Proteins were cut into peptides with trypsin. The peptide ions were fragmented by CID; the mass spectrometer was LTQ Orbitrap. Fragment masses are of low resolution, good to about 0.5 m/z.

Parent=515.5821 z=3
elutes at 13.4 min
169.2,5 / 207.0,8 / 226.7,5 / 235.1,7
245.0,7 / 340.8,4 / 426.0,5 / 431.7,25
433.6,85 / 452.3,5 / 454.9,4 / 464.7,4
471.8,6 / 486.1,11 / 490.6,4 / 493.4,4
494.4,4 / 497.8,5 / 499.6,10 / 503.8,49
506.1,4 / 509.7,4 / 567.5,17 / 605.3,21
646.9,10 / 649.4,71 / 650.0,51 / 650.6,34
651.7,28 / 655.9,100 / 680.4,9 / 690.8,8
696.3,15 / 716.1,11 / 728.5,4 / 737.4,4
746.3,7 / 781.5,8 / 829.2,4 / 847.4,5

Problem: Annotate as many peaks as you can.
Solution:
- 452.3: y4+
- 226.7: y4++
- 567.5: y5+
- 680.4: y6+
- 340.8: y6++
- 781.5: y7+
- 605.3: y11++
- 655.9: y12++
- 737.4: y13++
- 235.1: b2+
- 433.6: b8++
- 646.9: y12-H2O++
- 728.5: y13-H2O++
- 746.3: b7-H2O+
- 847.4: b8-H2O+
- 690.8: b13-H2O++
- 207.0: a2+
- 509.7: precursor-H2O+++

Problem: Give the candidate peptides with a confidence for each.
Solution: AYTNDQATLDAPHK
P(correct): 99%

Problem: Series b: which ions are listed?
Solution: b2 and b8.